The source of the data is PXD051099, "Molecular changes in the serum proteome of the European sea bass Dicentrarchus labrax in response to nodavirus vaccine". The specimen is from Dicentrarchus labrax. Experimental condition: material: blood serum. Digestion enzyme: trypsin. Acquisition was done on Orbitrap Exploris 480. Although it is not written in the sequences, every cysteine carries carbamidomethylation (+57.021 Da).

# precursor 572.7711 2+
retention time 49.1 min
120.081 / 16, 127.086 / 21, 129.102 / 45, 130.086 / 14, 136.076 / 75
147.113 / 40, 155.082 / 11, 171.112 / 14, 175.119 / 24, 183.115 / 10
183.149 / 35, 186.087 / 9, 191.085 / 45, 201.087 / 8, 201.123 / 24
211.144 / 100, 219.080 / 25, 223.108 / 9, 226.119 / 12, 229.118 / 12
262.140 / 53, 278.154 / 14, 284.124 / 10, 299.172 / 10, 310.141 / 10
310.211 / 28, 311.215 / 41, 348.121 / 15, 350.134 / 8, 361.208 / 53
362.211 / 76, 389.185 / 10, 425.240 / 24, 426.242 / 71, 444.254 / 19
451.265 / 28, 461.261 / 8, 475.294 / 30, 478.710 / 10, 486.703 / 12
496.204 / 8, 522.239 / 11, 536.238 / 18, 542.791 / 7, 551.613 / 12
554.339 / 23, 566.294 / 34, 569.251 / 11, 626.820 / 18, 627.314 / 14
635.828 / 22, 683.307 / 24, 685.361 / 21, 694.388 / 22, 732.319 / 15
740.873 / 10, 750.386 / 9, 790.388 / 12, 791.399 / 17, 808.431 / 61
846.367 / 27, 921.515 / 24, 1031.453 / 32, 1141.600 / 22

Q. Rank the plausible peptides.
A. LGQYFEEMK, 0.99

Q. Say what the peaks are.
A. 120.081 = imm(F), 129.102 = y1-H2O, 130.086 = y1-NH3, 136.076 = imm(Y), 147.113 = y1, 171.112 = b2, 278.154 = y2, 299.172 = b3, 389.185 = y3-H2O, 478.710 = y7-H2O^2, 536.238 = y4, 683.307 = y5, 846.367 = y6, 1031.453 = y8
Probable co-eluting peptide: M[Oxidation]AEVEGYINKDYLR, 3+, precursor 572.95. Ions: 175.119 = y1, 219.080 = b2, 348.121 = b3, 451.265 = y3, 566.294 = y4, 694.388 = y5, 808.431 = y6, 921.515 = y7, 1141.600 = y9